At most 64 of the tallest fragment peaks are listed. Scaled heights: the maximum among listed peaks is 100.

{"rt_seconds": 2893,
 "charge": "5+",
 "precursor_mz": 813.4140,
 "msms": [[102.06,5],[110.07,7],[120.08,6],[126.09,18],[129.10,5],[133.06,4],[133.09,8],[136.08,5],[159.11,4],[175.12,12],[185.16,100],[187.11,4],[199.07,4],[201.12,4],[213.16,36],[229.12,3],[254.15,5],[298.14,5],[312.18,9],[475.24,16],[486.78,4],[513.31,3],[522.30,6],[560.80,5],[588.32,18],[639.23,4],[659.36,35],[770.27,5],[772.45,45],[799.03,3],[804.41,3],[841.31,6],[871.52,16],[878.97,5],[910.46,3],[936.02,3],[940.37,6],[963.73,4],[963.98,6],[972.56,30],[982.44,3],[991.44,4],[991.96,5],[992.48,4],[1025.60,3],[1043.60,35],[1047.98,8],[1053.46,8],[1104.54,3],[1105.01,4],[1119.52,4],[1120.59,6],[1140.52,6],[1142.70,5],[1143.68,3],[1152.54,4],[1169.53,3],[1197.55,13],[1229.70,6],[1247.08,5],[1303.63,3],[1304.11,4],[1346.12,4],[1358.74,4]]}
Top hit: VLGDDVDHMAVSGTK[Acetyl]SMTGHLLGGAGGVESVATVLALYHR
ID confidence: probable, 90%
Modified residues: acetylation on K15
Theoretical neutral mass: 4062.0303 Da
Error: +0.8 ppm
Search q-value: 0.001
Protein match: 3-oxoacyl-[acyl-carrier-protein] synthase 2 (fabF, Q9RDP7)
Residues: 334-373
Species: Streptomyces coelicolor
Order not fixed by the main ion series: V1-L2, G3-M9, S12-L22, G23-G27, S30-V31
Fragment annotation: Imm-E at 102.06; Imm-H at 110.07; Imm-K(ac)-NH3 at 126.09; Imm-Y at 136.08; internal VS-CO at 159.11; y1 at 175.12; a2 at 185.16; internal VS at 187.11; internal TV at 201.12; b2 at 213.16; internal VE at 229.12; y2 at 312.18; y3 at 475.24; y8^2 at 486.78; y9^2 at 522.30; y4 at 588.32; y5 at 659.36; y6 at 772.45; y7 at 871.52; y18^2 at 878.97; y8 at 972.56; b9 at 982.44; y9 at 1043.60; b10 at 1053.46; b11 at 1152.54; y11 at 1229.70; b27^2 at 1303.63; y12 at 1358.74

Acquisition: In terms of species, the sample is from Streptomyces coelicolor. Conditions of this sample: strain: M145; material: mycelium cells; medium: TSB with 50 mM glucose; time: log phase, 2 days. Cleavage enzyme: trypsin. How were the spectra acquired? On Q Exactive HF-X, using HCD.